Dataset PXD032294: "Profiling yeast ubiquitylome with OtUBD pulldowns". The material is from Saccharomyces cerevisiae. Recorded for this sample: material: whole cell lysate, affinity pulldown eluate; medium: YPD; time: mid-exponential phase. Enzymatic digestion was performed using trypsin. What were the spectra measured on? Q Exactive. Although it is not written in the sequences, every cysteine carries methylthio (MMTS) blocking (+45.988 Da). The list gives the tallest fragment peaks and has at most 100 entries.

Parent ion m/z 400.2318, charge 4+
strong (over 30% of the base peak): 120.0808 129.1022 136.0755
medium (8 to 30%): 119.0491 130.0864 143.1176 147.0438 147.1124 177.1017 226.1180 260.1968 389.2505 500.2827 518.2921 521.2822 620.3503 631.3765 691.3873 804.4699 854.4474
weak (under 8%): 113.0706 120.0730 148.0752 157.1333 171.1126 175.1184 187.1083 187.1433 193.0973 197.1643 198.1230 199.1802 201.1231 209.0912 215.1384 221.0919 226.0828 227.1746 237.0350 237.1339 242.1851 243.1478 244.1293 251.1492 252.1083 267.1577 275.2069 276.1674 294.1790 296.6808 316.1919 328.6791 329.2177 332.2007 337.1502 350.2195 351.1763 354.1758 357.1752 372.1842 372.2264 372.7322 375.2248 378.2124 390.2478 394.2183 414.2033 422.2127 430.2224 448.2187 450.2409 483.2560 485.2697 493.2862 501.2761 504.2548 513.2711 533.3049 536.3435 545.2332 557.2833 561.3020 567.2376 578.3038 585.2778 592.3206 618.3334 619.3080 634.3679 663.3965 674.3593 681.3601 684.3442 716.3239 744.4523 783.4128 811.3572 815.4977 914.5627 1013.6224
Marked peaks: y1 147.11, y2 275.21, y3 389.25, y4 518.29, y5 631.38, y5 2+ 316.19, y6 744.45, y6 2+ 372.73, y7 815.50, y8 914.56, y9 1013.62, b2 221.09, b4 448.22, b5 585.28, b6 684.34, b7 783.41, b8 854.45, y1-H2O 129.10, y1-NH3 130.09, y3-NH3 372.23, y4-H2O 500.28, a2 193.10, a5 557.28, precursor 3+ 533.30, internal GL-CO 143.12, internal GL 171.11, internal LI-CO 199.18, internal LI 227.17, internal HV 237.13, internal NH 252.11, internal NHV 351.18, internal ENK-H2O 354.18, internal IEN 357.18, internal ENK 372.18, internal GLNH 422.21, internal IENK 485.27, Y immonium 136.08
Proposed peptide: YGLNHVVALIENKK [confident, 99%]
Modifications: none
Precursor mass error: -0.4 ppm
Bonds covered: 11 of 13
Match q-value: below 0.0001
Protein: Large ribosomal subunit protein eL8A (RPL8A, P17076)
Protein positions: 134-147
Protein's organism: Saccharomyces cerevisiae
Observed mass: 1596.898 Da
Residues whose order the peaks leave open: Y1-G2, L3-N4